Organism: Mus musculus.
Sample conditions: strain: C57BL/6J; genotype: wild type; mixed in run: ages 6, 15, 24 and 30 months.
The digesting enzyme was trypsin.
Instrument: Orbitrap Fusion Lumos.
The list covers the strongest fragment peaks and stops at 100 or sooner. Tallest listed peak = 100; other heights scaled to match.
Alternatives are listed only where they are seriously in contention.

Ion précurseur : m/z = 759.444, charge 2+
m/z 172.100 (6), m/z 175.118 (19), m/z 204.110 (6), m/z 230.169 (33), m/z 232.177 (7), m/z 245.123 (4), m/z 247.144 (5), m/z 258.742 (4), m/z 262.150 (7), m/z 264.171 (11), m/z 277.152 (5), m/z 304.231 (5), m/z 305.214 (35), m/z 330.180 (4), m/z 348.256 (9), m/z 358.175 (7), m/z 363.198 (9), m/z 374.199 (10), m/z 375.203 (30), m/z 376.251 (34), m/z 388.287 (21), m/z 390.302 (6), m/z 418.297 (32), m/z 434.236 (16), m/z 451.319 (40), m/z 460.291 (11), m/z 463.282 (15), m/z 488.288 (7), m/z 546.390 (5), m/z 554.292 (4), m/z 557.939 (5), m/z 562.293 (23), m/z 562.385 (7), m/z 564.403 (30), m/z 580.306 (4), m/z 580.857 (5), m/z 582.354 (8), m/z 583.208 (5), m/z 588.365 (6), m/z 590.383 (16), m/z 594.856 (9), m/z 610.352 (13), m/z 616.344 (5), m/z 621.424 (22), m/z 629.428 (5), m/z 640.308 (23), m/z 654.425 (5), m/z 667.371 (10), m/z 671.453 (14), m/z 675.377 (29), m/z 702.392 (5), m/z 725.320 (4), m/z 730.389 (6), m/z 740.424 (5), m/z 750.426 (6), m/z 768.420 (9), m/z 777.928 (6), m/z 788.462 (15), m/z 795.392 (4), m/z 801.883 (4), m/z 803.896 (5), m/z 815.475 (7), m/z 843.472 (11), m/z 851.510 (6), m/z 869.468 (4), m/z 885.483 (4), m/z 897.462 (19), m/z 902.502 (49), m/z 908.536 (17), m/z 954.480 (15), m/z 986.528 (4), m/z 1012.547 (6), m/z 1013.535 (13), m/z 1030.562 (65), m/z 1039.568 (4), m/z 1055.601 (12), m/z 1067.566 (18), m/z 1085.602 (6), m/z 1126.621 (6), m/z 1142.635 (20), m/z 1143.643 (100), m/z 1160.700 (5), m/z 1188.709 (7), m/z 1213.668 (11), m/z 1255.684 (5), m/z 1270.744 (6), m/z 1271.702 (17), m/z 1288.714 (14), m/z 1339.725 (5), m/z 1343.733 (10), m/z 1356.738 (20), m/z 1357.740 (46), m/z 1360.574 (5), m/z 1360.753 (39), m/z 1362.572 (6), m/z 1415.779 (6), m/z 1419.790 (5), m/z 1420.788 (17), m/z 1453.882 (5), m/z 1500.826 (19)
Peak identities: 305.214 (whole tag), 348.256 (a1), 376.251 (b1), 451.319 (y1), 463.282 (b2), 546.390 (y2-H2O), 564.403 (y2), 582.354 (a3), 610.352 (b3), 621.424 (y3), 667.371 (b4), 740.424 (a5), 768.420 (b5), 851.510 (y5), 869.468 (a6), 897.462 (b6), 908.536 (y6), 954.480 (b7), 1039.568 (a8), 1055.601 (y7), 1067.566 (b8), 1142.635 (y8)
Ranking:
* [+304.2071]-ASFGTEGLK[+304.2071]	99%
Elemental formula: C56[13C]14H114N12[15N]4O20; Theoretical neutral mass: 1516.8746 Da; Matched intensity: 26%; Backbone bonds with an ion: 8 of 8; Protein: A-kinase anchor protein 9 (Akap9, Q70FJ1); Protein positions: 169-177; Observed mass: 1516.873 Da